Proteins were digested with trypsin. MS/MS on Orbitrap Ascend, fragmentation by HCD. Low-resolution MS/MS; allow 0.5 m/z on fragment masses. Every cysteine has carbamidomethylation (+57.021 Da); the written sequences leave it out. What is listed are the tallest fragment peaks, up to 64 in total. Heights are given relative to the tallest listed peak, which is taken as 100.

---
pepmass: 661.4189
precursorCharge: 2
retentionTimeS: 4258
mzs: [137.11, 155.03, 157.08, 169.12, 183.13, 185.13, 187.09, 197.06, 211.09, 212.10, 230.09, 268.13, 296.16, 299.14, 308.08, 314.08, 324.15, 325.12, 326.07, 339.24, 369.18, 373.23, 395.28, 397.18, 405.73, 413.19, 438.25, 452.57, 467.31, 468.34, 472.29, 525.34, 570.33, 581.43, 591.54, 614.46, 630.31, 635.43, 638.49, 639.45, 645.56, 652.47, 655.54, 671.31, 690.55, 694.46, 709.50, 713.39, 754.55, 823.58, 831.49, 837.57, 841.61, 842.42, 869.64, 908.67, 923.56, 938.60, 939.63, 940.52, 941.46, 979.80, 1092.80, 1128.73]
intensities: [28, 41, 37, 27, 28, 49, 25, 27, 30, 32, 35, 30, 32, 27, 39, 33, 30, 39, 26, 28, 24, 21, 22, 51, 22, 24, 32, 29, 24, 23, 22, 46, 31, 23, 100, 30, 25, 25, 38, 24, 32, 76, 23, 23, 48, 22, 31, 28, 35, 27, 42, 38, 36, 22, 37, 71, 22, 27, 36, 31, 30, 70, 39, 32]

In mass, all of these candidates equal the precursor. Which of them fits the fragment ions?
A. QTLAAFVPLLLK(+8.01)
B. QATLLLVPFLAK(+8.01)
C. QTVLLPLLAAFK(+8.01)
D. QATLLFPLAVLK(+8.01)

A fits best.

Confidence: 99%
Fragment assignments:
  137.11 y(1)-H2O
  155.03 y(1)
  212.10 b(2)-H2O
  230.09 b(2)
  268.13 y(2)
  467.31 b(5)-H2O
  591.54 y(5)
  652.47 prec-H2O^2
  690.55 y(6)
  713.39 b(7)-H2O
  837.57 y(7)
  908.67 y(8)
  923.56 b(9)-H2O
  979.80 y(9)
  1092.80 y(10)